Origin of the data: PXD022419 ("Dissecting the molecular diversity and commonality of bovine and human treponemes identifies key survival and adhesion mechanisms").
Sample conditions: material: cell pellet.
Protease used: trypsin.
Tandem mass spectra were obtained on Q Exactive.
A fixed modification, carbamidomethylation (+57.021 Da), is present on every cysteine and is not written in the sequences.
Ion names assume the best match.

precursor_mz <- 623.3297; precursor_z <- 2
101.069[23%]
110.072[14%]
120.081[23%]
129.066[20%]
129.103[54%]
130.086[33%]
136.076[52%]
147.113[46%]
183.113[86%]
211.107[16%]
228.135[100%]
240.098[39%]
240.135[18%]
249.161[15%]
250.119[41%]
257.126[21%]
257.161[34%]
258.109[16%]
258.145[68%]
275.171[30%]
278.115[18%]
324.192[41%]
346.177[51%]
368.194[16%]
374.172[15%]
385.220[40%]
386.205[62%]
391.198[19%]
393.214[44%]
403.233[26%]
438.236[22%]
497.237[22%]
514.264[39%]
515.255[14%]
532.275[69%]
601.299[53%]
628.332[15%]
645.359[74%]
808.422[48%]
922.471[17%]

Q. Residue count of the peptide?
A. Length: 10 residues.

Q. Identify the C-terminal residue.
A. Lysine (K)

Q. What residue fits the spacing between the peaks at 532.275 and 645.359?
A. They sit 113.084 apart, and that matches leucine or isoleucine (L/I) (residue mass 113.084).

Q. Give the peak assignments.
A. 228.135 is int. LN | 183.113 is a2 | 645.359 is y5 | 532.275 is y4 | 258.145 is y2-NH3 | 386.205 is y3-NH3 | 129.103 is y1-H2O | 601.299 is b5 | 136.076 is Imm-Y | 808.422 is y6 | 147.113 is y1 | 324.192 is b3 | 250.119 is int. NY-CO | 385.220 is y3-H2O | 514.264 is y4-H2O | 240.098 is int. EQ-H2O | 257.161 is y2-H2O | 130.086 is y1-NH3 | 275.171 is y2 | 403.233 is y3 | 438.236 is b4 | 257.126 is int. QQ | 391.198 is int. LNY | 278.115 is int. NY | 922.471 is y7 | 258.109 is int. EQ | 211.107 is b2 | 628.332 is y5-NH3

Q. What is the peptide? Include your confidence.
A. [Gln->pyro-Glu]-QVLNYLEQQK, almost certain, 99%

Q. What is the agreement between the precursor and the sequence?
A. The error is +3.8 ppm, given a calculated m/z of 623.3273.

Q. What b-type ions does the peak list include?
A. b2, b3, b4 and b5.

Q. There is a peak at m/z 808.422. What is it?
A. Identity of m/z 808.422: y6 - the last 6 residues (YLEQQK), charge 1+.